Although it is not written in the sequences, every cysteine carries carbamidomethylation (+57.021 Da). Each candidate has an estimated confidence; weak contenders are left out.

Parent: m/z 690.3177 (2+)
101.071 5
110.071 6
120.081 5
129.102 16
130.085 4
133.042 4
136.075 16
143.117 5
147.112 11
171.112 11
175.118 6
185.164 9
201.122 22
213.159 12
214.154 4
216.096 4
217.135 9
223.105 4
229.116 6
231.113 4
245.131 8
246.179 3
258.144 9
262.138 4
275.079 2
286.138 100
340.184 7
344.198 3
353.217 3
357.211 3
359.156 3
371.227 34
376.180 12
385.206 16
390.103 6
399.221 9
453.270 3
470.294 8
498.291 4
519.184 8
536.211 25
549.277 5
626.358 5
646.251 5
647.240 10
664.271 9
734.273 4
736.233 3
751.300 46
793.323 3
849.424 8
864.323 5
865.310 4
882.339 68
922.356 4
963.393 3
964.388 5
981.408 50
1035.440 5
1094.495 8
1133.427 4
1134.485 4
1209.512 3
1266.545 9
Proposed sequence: LGDIVMSQCNDK
Probability: 0.99
Not ruled out: none in contention
Chemical formula: C55H94N16O21S2 | Precursor mass error: -0.9 ppm | Share of listed intensity explained: 82% | Backbone bonds with an ion: 11 of 11 | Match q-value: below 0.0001 | Precursor neutral mass: 1378.621 Da | Residues the ladder does not order: none
Peak labels: imm Q = 101.071; y1-H2O = 129.102; y1-NH3 = 130.085; imm C(cam) = 133.042; a2 = 143.117; y1 = 147.112; b2 = 171.112; internal-IV-CO = 185.164; internal-DI-CO = 201.122; internal-IV = 213.159; internal-SQ = 216.096; internal-DI = 229.116; internal-VM = 231.113; a3 = 258.144; y2 = 262.138; internal-CN = 275.079; b3 = 286.138; internal-IVM = 344.198; y3-NH3 = 359.156; a4 = 371.227; y3 = 376.180; internal-GDIV = 385.206; internal-CND = 390.103; b4 = 399.221; a5 = 470.294; b5 = 498.291; y4-NH3 = 519.184; y4 = 536.211; y5-NH3 = 647.240; y5 = 664.271; y6-NH3 = 734.273; y6 = 751.300; y7-H2O = 864.323; y7-NH3 = 865.310; y7 = 882.339; y8-H2O = 963.393; y8-NH3 = 964.388; y8 = 981.408; y9 = 1094.495; y10 = 1209.512; y11 = 1266.545

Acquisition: The sample under study is from Mytilus edulis. Conditions of this sample: material: digestive gland mitochondria; extract: phosphoprotein enrichment; treatment: hypoxia-reoxygenation (10 min anoxia, 15 min reoxygenation). For digestion, trypsin was used. The experiment used Q Exactive as its mass spectrometer.